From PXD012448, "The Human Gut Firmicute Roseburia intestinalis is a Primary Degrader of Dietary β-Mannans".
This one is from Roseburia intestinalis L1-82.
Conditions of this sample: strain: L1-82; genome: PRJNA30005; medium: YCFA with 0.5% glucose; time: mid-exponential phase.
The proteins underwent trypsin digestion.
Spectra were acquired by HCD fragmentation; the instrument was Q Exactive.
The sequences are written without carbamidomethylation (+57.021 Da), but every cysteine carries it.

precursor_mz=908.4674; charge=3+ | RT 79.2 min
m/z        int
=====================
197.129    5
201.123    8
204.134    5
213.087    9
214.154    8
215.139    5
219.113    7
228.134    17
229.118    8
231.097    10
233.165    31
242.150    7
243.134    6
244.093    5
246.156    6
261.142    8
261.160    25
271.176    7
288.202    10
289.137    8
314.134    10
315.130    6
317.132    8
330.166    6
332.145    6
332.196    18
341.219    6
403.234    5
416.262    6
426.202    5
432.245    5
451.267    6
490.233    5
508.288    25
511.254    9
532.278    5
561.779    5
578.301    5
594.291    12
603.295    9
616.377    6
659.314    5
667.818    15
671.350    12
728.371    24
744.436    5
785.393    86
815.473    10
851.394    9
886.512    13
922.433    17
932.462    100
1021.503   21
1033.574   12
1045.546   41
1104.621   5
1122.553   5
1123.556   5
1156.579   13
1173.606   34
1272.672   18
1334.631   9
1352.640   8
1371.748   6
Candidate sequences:
  LFAAETAM(ox)AVTTEVVQLFGGYGYIR	0.99
Mods: oxidation on M8 | Molecular formula: C125H191N29O37S | Error: +4.7 ppm | Backbone bonds with an ion: 19 of 24 | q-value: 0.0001 | From protein: Acyl-CoA dehydrogenase, C-terminal domain protein (bcd, C7G575) | Position in protein: 326-350 | Species: Roseburia intestinalis | Order not fixed by the main ion series: L1-F2, T6-M8, T12-E13, I24-R25
Peak identities: 201.123 is int. VT, 213.087 is int. ET-H2O, 214.154 is int. QL-CO, 219.113 is int. FA, 228.134 is int. VQ, 229.118 is int. EV, 231.097 is int. ET, 233.165 is a2, 242.150 is int. QL, 261.160 is b2, 271.176 is y2-NH3, 288.202 is y2, 314.134 is int. TTE-H2O, 330.166 is int. TEV, 332.145 is int. TTE, 332.196 is b3, 341.219 is int. VQL, 403.234 is b4, 451.267 is y3, 508.288 is y4, 532.278 is b5, 671.350 is y5, 728.371 is y6, 785.393 is y7, 851.394 is b8, 922.433 is b9, 932.462 is y8, 1021.503 is b10, 1045.546 is y9, 1122.553 is b11, 1123.556 is b11+i, 1156.579 is y10-NH3, 1173.606 is y10, 1272.672 is y11, 1334.631 is b13-H2O, 1352.640 is b13, 1371.748 is y12